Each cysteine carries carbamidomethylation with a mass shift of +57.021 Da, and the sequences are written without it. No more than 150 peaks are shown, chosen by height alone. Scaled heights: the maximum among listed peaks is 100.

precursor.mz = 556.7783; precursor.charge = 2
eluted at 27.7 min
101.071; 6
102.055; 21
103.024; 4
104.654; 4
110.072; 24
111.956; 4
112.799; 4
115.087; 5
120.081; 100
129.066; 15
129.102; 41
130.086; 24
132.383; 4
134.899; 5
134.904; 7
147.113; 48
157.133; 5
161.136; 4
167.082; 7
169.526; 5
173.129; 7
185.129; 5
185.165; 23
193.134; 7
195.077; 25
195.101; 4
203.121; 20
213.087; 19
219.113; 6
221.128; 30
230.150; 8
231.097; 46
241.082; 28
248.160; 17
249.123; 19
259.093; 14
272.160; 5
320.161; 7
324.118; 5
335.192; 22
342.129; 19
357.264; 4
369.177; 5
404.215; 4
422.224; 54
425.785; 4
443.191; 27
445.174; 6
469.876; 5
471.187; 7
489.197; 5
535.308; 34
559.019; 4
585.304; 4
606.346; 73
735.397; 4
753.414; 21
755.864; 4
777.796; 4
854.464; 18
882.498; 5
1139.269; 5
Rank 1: EETFALSSTK (almost certain, 99%)
Modifications: none; Calculated monoisotopic mass: 1111.5397 Da; Share of listed intensity explained: 70%; Bond coverage: 8 of 9; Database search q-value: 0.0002; From protein: Coatomer subunit gamma-2 (Copg2, Q9QXK3); Position in protein: 783-792; Measured neutral mass: 1111.542 Da; Stretches of unproven order: none
Ions assigned: {"120.08": "immonium F", "606.35": "y6", "422.22": "y4", "147.11": "y1", "231.10": "a2", "129.10": "y1-H2O", "535.31": "y5", "221.13": "int. TF-CO", "241.08": "b2-H2O", "130.09": "y1-NH3", "335.19": "y3", "102.06": "a1", "753.41": "y7", "342.13": "b3-H2O", "249.12": "int. TF", "854.46": "y8", "248.16": "y2", "259.09": "b2", "230.15": "y2-H2O", "320.16": "int. TFA", "219.11": "int. FA", "489.20": "b4-H2O", "272.16": "int. ALS", "157.13": "int. AL-CO", "185.13": "int. AL", "404.22": "y4-H2O", "735.40": "y7-H2O"}

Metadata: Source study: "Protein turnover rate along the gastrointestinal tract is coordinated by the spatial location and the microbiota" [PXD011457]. The sample analysed here came from Mus musculus. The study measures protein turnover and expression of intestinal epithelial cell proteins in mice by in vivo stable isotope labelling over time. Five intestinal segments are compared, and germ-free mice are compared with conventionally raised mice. Conditions of this sample: treatment: germ-free. The protease used was trypsin. Fragmentation type: HCD.